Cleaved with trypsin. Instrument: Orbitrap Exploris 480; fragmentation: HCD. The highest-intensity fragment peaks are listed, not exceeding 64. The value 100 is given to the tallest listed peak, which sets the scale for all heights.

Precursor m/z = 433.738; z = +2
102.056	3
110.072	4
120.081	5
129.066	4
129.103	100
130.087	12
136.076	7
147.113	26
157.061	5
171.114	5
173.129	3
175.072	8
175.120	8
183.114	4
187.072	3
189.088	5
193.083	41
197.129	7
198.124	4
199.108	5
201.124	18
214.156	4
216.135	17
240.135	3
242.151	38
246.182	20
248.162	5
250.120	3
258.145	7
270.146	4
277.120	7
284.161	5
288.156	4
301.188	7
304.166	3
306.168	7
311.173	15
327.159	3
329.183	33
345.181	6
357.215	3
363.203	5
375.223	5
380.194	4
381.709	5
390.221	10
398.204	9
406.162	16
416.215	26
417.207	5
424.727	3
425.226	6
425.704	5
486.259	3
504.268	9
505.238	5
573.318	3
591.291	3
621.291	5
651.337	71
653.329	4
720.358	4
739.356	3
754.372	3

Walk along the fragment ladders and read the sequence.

The precursor is at m/z 433.738, its charge is 2+, and its neutral mass is 865.461 Da.

y ions: C-terminus first, starting mass water plus a proton (19.018):
y1 147.113: +128.095 = K
y2 246.182: +99.069 = V
y3 375.223: +129.041 = E
y4 504.268: +129.045 = E
y5 651.337: +147.069 = F
From the last y ion up to MH+: 215.13 = tentatively K + S, order unknown

Series: b; read from: N-terminus; start: a proton (1.007):
b2 216.135: +215.128 = tentatively K + S, order unknown
b3 363.203: +147.068 = F
b5 621.291: +258.088 = perhaps E + E
b6 720.358: +99.067 = V
Step from the last b ion to MH+ less water: 128.10 = K

The steps fix (215.128 Da)FEEVK, where a mass stands for residues that they leave open.

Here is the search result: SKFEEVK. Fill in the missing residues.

Gap 215.128 -> SK (215.127)
Peptide mass: 865.455 Da (calculated).

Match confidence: confident, 99%
Fragment ions: E immonium at 102.056; F immonium at 120.081; y1-18 at 129.103; y1-17 at 130.087; y1 at 147.113; b2-18 at 198.124; b2-17 at 199.108; b2 at 216.135; y2 at 246.182; y3-18 at 357.215; b3 at 363.203; y3 at 375.223; y6-17^2 at 381.709; y6^2 at 390.221; internal-FEE at 406.162; p-18^2 at 424.727; p-17^2 at 425.226; y4-18 at 486.259; y4 at 504.268; b5 at 621.291; y5 at 651.337; b6 at 720.358